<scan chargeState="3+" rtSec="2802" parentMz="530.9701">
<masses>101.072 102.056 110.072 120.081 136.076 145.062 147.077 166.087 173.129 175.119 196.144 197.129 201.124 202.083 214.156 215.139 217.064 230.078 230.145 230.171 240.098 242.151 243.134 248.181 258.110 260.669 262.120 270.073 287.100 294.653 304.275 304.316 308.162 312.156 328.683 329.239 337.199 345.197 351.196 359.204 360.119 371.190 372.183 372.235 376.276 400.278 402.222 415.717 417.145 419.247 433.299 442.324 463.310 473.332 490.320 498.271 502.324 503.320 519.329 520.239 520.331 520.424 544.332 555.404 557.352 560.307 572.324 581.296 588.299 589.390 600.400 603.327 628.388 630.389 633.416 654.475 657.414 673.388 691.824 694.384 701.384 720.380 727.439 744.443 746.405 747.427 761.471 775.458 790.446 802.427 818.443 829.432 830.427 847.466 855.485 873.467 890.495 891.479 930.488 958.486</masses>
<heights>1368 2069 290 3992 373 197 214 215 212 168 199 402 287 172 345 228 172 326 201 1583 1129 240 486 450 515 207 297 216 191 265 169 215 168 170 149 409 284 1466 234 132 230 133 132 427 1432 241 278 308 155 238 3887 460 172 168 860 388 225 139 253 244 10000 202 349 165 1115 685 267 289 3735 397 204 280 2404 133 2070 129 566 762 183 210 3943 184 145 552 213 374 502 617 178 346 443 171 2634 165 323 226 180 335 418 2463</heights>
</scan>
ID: (tmt)-N(deam)GWLEQISGK(tmt) - 99%
Mods: a TMT 6/10/11-plex tag on the N-terminus, deamidation on N1 and a TMT 6/10/11-plex tag on K10
Elemental formula: C66[13C]8H117N15[15N]2O21
Theoretical neutral mass: 1589.8819 Da
Explained intensity: 64%
Bond coverage: 9 of 9
From protein: Heterochromatin protein 1-binding protein 3 (Hp1bp3, Q6P747)
Peak identities: 101.072 (Q immonium), 102.056 (E immonium), 145.062 (internal-SG), 173.129 (internal-IS-CO), 201.124 (internal-IS), 214.156 (internal-QI-CO), 215.139 (internal-LE-CO), 230.171 (tag ion), 240.098 (internal-EQ-H2O), 242.151 (internal-QI), 243.134 (internal-LE), 258.110 (internal-EQ), 260.669 (y3 2+), 345.197 (b1), 372.235 (y5-H2O 2+), 376.276 (y1), 402.222 (b2), 433.299 (y2), 502.324 (y3-H2O), 520.331 (y3), 560.307 (a3), 588.299 (b3), 633.416 (y4), 673.388 (a4), 701.384 (b4), 744.443 (y5-NH3), 761.471 (y5), 802.427 (a5), 830.427 (b5), 930.488 (a6), 958.486 (b6)

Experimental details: Sample origin: Rattus norvegicus. Recorded for this sample: material: adenohypophysis; multiplexed conditions: negative control and GnRH (gonadorelin) treated. Proteins were subjected to digestion with trypsin. Spectra from Q Exactive HF, fragmentation method HCD.